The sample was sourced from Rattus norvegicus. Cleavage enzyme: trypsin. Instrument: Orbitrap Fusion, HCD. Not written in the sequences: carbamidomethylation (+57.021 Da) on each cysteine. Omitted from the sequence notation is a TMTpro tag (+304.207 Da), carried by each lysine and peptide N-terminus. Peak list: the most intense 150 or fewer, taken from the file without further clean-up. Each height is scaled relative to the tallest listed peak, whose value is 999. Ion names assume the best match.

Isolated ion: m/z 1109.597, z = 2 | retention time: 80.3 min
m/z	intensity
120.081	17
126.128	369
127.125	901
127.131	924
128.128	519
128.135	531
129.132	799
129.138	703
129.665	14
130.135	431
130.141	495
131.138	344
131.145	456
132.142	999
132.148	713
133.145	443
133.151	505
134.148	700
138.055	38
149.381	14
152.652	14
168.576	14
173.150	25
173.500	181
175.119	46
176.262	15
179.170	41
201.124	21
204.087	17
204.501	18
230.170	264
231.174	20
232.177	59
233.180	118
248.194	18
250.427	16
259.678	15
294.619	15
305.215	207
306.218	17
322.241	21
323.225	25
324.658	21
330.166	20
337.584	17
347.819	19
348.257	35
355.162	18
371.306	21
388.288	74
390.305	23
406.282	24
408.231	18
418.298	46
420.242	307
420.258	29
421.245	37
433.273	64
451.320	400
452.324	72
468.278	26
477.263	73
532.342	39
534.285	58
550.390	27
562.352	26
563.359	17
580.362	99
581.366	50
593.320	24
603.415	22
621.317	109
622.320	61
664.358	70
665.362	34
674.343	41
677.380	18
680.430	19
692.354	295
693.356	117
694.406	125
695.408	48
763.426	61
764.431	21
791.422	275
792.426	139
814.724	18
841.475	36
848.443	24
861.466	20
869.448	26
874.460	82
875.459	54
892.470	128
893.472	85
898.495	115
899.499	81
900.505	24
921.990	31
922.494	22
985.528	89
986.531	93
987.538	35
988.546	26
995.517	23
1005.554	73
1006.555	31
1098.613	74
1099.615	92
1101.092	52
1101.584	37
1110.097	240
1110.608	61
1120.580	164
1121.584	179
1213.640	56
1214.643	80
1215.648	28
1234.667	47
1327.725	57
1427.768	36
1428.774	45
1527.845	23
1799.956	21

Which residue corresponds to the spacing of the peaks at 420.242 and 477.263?
The gap amounts to 57.021; the matching residue is glycine (G) at residue mass 57.021.

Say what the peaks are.
451.320,y1 +K
580.362,y2 +E
694.406,y3 +N
841.475,y4 +F
898.495,y5 +G
985.528,y6 +S
1098.613,y7 +L
1213.640,y8 +D
1427.768,y10 +TI
420.242,b1 +D
477.263,b2 +G
534.285,b3 +G
621.317,b4 +S
692.354,b5 +A
791.422,b6 +V
892.470,b7 +T
1005.554,b8 +I
1120.580,b9 +D
562.352,y2-18
677.380,y3-17
674.343,b5-18
874.460,b7-18
593.320,a4
664.358,a5
763.426,a6
1101.092,precursor-17^2+
201.124,int VT
330.166,int TID
120.081,imm(F)
305.215,tag ion
126.128,reporter
127.125,reporter
127.131,reporter
128.128,reporter
128.135,reporter
129.132,reporter
129.138,reporter
130.135,reporter
130.141,reporter
131.138,reporter
131.145,reporter
132.142,reporter
132.148,reporter
133.145,reporter
133.151,reporter
134.148,reporter
306.218,tag ion 13C
421.245,b1 13C
452.324,y1 13C
563.359,y2-18 13C
581.366,y2 13C
622.320,b4 13C
665.362,a5 13C
693.356,b5 13C
695.408,y3 13C
764.431,a6 13C
792.426,b6 13C
875.459,b7-18 13C
893.472,b7 13C
899.499,y5 13C
900.505,y5 13C2
986.531,y6 13C
987.538,y6 13C2
988.546,y6 13C3
1006.555,b8 13C
1099.615,y7 13C
1101.584,precursor-17^2+ 13C
1121.584,b9 13C
1214.643,y8 13C
1215.648,y8 13C2
1428.774,y10 13C

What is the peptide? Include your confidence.
DGGSAVTIDLSGFNEK
ID confidence: very strong
Other contenders: none in contention

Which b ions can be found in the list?
b1, b2, b3, b4, b5, b6, b7, b8 and b9.

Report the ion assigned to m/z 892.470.
At m/z 892.470 the ion is b7, which denotes the first 7 residues (DGGSAVT), charge 1+.